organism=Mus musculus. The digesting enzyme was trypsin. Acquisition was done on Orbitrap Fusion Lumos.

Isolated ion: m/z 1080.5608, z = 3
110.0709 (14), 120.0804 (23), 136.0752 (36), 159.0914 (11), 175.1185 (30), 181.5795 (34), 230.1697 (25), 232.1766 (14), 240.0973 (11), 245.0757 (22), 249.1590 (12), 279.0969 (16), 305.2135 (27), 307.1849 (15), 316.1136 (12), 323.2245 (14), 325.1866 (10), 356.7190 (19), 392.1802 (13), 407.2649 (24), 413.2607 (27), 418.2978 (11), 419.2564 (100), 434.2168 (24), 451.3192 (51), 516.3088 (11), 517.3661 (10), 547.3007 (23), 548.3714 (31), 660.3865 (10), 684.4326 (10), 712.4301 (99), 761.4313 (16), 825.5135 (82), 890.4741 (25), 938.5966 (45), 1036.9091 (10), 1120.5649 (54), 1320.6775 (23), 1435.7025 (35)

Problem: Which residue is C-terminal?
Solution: R = arginine.

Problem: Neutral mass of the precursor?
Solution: Evaluating 3 × (m/z − 1.00728) gives 3238.661 Da.

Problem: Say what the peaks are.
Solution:
y1 +R 175.1185
y4 +GAM 434.2168
y5 +L 547.3007
y6 +I 660.3865
y7 +T 761.4313
y8 +E 890.4741
y10 +TE 1120.5649
y12 +SI 1320.6775
y13 +D 1435.7025
b1 +(+304.21)-N 419.2564
b2 +P 516.3088
b4 +PV 712.4301
b5 +I 825.5135
b6 +L 938.5966
a4 684.4326
int. DE 245.0757
int. YD 279.0969
int. DEA 316.1136
int. LYD 392.1802
int. PPVI 407.2649
Imm-Y 136.0752
whole tag 305.2135

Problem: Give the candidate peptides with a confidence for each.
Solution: (+304.21)-NPPVILYDEATSSLDSITEETILGAMR
Reliability: almost certain
Competing matches: n/a

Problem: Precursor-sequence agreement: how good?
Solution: Theory gives m/z 1080.5607; the error is then +0.1 ppm.

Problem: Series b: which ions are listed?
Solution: b1, b2, b4, b5 and b6.